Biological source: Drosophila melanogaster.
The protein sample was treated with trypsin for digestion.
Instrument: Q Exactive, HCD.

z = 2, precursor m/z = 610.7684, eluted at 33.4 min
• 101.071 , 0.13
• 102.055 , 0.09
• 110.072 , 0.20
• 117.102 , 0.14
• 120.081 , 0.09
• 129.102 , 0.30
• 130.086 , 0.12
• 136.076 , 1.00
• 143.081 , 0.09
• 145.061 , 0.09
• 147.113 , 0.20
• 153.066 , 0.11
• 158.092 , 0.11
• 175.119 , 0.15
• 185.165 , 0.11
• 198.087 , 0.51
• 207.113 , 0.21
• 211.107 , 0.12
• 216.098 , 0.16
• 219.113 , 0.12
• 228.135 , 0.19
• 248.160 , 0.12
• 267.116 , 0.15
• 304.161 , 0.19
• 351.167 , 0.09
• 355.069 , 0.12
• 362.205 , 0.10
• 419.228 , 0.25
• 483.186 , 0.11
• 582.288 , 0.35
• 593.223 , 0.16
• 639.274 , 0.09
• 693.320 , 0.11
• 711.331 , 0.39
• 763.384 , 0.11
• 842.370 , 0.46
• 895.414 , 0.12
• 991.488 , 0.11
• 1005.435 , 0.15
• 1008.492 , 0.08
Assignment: GSAYMEYGNTK (firm)
Modified residues: none | Matched intensity: 59% | Cleavages seen: 9 of 10 | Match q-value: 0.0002 | Organism: Drosophila melanogaster
Peak identities: 136.076: imm. Y, 198.087: b3-H2O, 842.370: y7, 711.331: y6, 582.288: y5, 129.102: y1-H2O, 419.228: y4, 147.113: y1, 216.098: b3, 1005.435: y8, 130.086: y1-NH3, 248.160: y2, 693.320: y6-H2O, 362.205: y3, 102.055: imm. E, 145.061: b2